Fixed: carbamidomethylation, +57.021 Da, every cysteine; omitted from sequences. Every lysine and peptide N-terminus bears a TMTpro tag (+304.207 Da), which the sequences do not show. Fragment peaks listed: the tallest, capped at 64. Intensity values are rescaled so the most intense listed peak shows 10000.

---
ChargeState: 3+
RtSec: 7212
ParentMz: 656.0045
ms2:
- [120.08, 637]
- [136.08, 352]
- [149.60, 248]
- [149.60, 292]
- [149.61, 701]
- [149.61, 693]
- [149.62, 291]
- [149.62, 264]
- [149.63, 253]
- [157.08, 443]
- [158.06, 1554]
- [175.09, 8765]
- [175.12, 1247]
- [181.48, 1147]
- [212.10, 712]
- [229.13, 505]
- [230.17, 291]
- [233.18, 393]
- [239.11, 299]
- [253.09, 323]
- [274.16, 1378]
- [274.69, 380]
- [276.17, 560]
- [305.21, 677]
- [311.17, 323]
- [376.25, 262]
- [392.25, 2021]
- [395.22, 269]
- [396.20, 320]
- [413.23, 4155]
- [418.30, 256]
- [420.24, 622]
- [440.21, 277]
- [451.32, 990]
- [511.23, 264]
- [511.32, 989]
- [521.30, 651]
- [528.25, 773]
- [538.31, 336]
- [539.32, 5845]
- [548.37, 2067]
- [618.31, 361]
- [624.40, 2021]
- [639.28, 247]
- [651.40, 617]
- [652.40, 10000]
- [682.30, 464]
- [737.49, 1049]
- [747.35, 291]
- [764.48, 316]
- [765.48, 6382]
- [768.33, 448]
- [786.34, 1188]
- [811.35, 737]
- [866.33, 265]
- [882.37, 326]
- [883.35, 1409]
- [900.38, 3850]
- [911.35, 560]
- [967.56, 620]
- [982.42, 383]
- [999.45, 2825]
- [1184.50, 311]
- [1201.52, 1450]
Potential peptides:
#1 SFLIW[Oxidation]VNEEDHTR | 90%
Modified residues: oxidation on W5
Monoisotopic mass: 1964.9917 Da
Precursor error: -0.0 ppm
Intensity explained: 65%
Backbone bonds with an ion: 11 of 12
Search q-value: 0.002
Stretches of unproven order: none
Assignments: 120.08 imm(F), 175.12 y1, 239.11 HT internal, 253.09 DH internal, 276.17 y2, 305.21 intact tag, 392.25 b1, 395.22 y3-H2O, 396.20 y3-NH3, 413.23 y3, 511.23 y4-NH3, 511.32 a2, 521.30 b2-H2O, 528.25 y4, 539.32 b2, 624.40 a3, 639.28 y5-H2O, 652.40 b3, 737.49 a4, 765.48 b4, 768.33 y6-H2O, 786.34 y6, 882.37 y7-H2O, 883.35 y7-NH3, 900.38 y7, 967.56 b5, 982.42 y8-NH3, 999.45 y8, 1184.50 y9-NH3, 1201.52 y9

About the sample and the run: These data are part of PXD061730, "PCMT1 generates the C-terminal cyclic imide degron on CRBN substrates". The study covers Homo sapiens and Mus musculus. Experimental condition: run type: fraction series; material: hippocampus; tmt channels: wild type and Crbn knockout mice (4 each); fraction: 14. Cleaved with trypsin. The peptide ions were fragmented by HCD; the mass spectrometer was Orbitrap Eclipse.